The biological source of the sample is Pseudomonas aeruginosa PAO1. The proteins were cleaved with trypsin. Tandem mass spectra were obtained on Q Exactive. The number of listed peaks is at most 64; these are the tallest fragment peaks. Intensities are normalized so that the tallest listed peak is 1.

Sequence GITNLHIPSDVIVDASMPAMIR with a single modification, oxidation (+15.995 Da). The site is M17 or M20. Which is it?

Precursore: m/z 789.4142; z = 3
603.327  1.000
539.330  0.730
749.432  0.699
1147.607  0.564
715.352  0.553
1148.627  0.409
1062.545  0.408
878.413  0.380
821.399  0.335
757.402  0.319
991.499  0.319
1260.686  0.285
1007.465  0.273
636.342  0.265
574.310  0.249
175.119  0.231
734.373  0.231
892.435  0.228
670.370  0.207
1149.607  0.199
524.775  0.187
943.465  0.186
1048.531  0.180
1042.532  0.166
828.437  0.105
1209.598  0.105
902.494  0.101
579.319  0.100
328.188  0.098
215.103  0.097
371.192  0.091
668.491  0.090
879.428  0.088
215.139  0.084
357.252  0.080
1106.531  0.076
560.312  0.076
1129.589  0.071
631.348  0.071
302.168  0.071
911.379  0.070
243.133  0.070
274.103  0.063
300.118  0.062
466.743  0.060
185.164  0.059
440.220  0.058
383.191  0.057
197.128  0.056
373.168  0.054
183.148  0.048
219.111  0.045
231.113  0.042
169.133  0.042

For y5^2 at 302.168 and y5 at 603.327, M20 gives a match and placement on M17 gives none. The answer is M20, corresponding to GITNLHIPSDVIVDASMPAM(+15.99)IR.

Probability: 99%
Fragment annotation:
- 175.119: y1
- 197.128: int(IT-18)
- 215.103: int(DV)
- 215.139: int(IT)
- 274.103: int(DAS)
- 300.118: int(PSD)
- 302.168: y5^2
- 328.188: int(DVI)
- 373.168: int(VDAS)
- 524.775: b10^2
- 539.330: y5-64
- 574.310: b11^2
- 603.327: y5
- 636.342: b6
- 670.370: y6-64
- 734.373: y6
- 749.432: b7
- 757.402: y7-64
- 821.399: y7
- 828.437: y8-64
- 892.435: y8
- 943.465: y9-64
- 1007.465: y9
- 1042.532: y10-64
- 1048.531: b10
- 1106.531: y10
- 1129.589: b11-18
- 1147.607: b11
- 1260.686: b12